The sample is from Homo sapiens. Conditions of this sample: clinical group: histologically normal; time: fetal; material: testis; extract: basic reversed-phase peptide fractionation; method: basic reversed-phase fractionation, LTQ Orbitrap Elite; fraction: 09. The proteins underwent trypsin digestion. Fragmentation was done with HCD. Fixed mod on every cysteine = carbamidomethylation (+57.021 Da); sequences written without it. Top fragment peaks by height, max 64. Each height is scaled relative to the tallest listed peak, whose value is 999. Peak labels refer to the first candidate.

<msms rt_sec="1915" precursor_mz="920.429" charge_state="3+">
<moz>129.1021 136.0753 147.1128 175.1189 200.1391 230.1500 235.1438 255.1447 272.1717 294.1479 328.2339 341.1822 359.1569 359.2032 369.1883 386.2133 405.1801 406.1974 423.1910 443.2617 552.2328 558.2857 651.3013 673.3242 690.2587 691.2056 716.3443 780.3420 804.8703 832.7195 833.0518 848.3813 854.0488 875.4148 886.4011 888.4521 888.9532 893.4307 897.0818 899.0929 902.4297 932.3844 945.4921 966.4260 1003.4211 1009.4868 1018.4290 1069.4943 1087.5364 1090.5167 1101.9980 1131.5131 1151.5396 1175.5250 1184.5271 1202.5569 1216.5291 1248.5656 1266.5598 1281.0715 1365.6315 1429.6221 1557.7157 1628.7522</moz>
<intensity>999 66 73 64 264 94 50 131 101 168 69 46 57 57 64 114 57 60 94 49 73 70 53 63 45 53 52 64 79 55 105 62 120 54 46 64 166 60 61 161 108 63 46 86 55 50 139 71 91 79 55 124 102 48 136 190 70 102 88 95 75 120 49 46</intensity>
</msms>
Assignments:
147.1128,y1
294.1479,y2
423.1910,y3
552.2328,y4
651.3013,y5
780.3420,y6
966.4260,y7
1151.5396,y9
1266.5598,y10
1429.6221,y11
1557.7157,y12
1628.7522,y13
1216.5291,y20^2+
854.0488,y21^3+
200.1391,b2
328.2339,b3
443.2617,b4
558.2857,b5
1018.4290,b9
1131.5131,b10
1202.5569,b11
804.8703,b14^2+
129.1021,y1-18
230.1500,y2-64
405.1801,y3-18
716.3443,y6-64
902.4297,y7-64
1087.5364,y9-64
1248.5656,y10-18
1365.6315,y11-64
1184.5271,b11-18
899.0929,precursor-64^3+
359.1569,internal KDD
136.0753,imm Y
Proposed sequence: AKKDDTDDEIAKYDGKWEVEEM[Oxidation]K, probability 99%
Mods: oxidation on M22
Elemental formula: C118H183N29O45S
Calculated monoisotopic mass: 2758.2644 Da
Intensity explained: 67%
Bonds covered: 17 of 22
Organism: Homo sapiens
Order not fixed by the main ion series: A1-K2, T6-E9, G15-K16